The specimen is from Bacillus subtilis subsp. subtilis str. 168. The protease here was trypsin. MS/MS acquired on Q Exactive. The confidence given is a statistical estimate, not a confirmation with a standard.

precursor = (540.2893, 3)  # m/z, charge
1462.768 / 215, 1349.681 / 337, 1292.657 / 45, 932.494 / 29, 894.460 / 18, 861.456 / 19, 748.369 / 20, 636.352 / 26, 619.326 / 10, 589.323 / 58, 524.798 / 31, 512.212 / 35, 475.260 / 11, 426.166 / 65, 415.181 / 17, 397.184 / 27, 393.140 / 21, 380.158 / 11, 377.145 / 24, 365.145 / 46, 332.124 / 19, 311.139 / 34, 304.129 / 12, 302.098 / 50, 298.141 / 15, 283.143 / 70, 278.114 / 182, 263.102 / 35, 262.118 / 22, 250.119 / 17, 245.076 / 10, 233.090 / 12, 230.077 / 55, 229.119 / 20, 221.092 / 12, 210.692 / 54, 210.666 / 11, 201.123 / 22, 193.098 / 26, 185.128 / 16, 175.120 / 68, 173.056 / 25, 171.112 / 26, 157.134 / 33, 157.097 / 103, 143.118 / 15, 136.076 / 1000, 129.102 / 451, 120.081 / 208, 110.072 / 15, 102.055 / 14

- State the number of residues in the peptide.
  Its length is 15 residues.

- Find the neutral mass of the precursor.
  The value is 1617.846 Da, the product of (m/z − 1.00728) and 3.

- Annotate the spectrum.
  102.055  immonium E
120.081  immonium F
129.102  a2
143.118  int IG-CO
157.097  b2
157.134  int AL-CO
171.112  int IG
173.056  int GD
175.120  y1
185.128  int AL
201.123  int EV-CO
229.119  int EV
245.076  int DE
302.098  int GDE
415.181  int IGDE
475.260  y8^2
524.798  y9^2
589.323  y10^2
619.326  y5-NH3
636.352  y5
748.369  y6-NH3
861.456  y7-NH3
932.494  y8-NH3
1292.657  y11
1349.681  y12
1462.768  y13

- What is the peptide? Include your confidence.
  GVIGDEVALEFGTRR (confidence 99%)

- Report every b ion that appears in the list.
  b2.

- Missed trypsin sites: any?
  Missed cleavages: 1; C-terminal to R14.